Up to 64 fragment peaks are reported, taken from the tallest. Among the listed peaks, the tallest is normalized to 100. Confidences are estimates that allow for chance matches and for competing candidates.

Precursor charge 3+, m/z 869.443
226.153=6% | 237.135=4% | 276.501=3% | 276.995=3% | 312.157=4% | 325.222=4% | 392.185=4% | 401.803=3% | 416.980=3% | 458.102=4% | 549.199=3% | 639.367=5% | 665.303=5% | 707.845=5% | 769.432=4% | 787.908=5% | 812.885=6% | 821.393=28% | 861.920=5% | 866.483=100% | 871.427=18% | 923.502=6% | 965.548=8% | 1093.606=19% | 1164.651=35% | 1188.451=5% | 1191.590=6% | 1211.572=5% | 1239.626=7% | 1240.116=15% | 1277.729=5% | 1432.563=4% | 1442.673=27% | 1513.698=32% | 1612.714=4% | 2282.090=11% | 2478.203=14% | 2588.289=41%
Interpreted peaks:
m/z 769.432: y7
m/z 866.483: y8
m/z 965.548: y9
m/z 1093.606: y10
m/z 1164.651: y11
m/z 1277.729: y12
m/z 639.367: y12^2+
m/z 787.908: y14^2+
m/z 2282.090: y19
m/z 2478.203: y21
m/z 1239.626: y21^2+
m/z 226.153: b2
m/z 325.222: b3
m/z 665.303: b10^2+
m/z 1442.673: b11
m/z 1513.698: b12
m/z 821.393: b13^2+
m/z 812.885: b13-17^2+
m/z 861.920: b14-18^2+
m/z 312.157: int. PVD
Proposed peptides:
#1 KPVDEYK[Carbamidomethyl]DC[Carbamidomethyl]HLAQVPSHTVVAR, probability 0.15
#2 KPVDE[Carbamidomethyl]YKDC[Carbamidomethyl]HLAQVPSHTVVAR, probability 0.10
#3 KPVDEYKD[Carbamidomethyl]C[Carbamidomethyl]HLAQVPSHTVVAR, probability 0.05
#4 KPVD[Carbamidomethyl]EYKDC[Carbamidomethyl]HLAQVPSHTVVAR, probability 0.05

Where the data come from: The sample originates from Homo sapiens. Label-free proteomics of cerebrospinal fluid from children with bacterial meningitis, viral meningitis and non-infected hospital controls. The aim is to find proteins that distinguish bacterial meningitis from the other groups as diagnostic biomarkers. The sample: material: cerebrospinal fluid. The protease here was trypsin. Which instrument? Q Exactive. Fragment m/z values are singly charged equivalents where a charge could be assigned, and as recorded otherwise.